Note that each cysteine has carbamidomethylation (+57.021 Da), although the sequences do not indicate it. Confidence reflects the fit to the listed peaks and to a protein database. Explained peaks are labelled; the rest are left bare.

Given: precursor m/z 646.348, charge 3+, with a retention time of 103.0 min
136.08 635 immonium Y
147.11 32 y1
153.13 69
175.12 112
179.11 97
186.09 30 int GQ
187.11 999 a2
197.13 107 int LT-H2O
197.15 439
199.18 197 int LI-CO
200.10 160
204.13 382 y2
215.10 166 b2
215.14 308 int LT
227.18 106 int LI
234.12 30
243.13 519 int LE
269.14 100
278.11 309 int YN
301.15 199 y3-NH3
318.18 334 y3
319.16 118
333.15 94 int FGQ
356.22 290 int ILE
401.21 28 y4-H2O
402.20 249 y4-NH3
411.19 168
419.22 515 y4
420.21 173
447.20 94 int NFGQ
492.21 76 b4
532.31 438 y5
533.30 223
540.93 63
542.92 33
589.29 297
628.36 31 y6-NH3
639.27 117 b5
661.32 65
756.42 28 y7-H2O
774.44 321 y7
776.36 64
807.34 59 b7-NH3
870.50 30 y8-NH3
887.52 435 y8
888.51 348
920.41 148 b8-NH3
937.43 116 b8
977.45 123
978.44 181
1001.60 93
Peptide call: DVYNFGQLILEILTNGK
Confidence in the match: firm, 99%
Monoisotopic mass: 1936.0306 Da
Explained intensity: 71%
Bond coverage: 11 of 16
Precursor neutral mass: 1936.022 Da
Order not fixed by the main ion series: D1-V2, Y3-N4, G6-L8, E11-I12

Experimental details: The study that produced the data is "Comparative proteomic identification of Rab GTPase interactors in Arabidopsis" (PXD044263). Sampled organism(s): Arabidopsis thaliana. Conditions of this sample: strain: Col-0; material: roots; treatment: naphthyl acetic acid; dose: 5 µM; time: 3 days after treatment (17 days growth); medium: 0.3x Murashige and Skoog, 1% sucrose, liquid; extract: anti-GFP co-immunoprecipitation of crosslinked microsomes. The proteins had been digested by trypsin. Spectra from Q Exactive.